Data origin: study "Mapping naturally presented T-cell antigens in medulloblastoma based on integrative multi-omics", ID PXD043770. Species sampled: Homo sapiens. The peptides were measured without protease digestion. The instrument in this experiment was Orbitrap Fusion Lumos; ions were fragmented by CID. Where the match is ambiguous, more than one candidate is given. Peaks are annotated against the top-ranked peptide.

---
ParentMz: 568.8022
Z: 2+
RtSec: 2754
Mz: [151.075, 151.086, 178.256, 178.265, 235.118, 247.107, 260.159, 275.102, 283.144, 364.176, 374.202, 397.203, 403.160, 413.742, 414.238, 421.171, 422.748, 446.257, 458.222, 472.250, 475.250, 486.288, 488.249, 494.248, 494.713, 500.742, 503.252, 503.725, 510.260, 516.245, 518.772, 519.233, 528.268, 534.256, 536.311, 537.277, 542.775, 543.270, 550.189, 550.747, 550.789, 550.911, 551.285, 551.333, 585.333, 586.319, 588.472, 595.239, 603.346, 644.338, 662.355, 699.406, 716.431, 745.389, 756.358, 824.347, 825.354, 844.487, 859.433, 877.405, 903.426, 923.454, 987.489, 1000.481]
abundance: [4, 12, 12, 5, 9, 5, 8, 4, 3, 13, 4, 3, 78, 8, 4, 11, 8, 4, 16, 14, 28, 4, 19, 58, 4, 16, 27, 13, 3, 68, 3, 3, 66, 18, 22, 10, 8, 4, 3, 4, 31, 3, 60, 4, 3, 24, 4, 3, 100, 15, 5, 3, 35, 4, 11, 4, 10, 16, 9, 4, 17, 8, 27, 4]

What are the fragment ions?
{"260.159": "y2 +QL", "374.202": "y3 +N", "475.250": "y4 +T", "603.346": "y5 +K", "716.431": "y6 +I", "844.487": "y7 +Q", "422.748": "y7^2", "421.171": "b3 +EYQ", "534.256": "b4 +I", "662.355": "b5 +K", "503.252": "b8^2 +TNQ", "458.222": "y4-NH3", "585.333": "y5-H2O", "586.319": "y5-NH3", "699.406": "y6-NH3", "413.742": "y7-H2O^2", "414.238": "y7-NH3^2", "275.102": "b2-H2O", "403.160": "b3-H2O", "516.245": "b4-H2O", "644.338": "b5-H2O", "745.389": "b6-H2O", "859.433": "b7-H2O", "987.489": "b8-H2O", "494.248": "b8-H2O^2", "472.250": "internal KTNQ"}

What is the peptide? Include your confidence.
  EYQIKTNQL | 99%

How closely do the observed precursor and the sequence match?
Since the calculated m/z is 568.8009, the error works out to +2.2 ppm.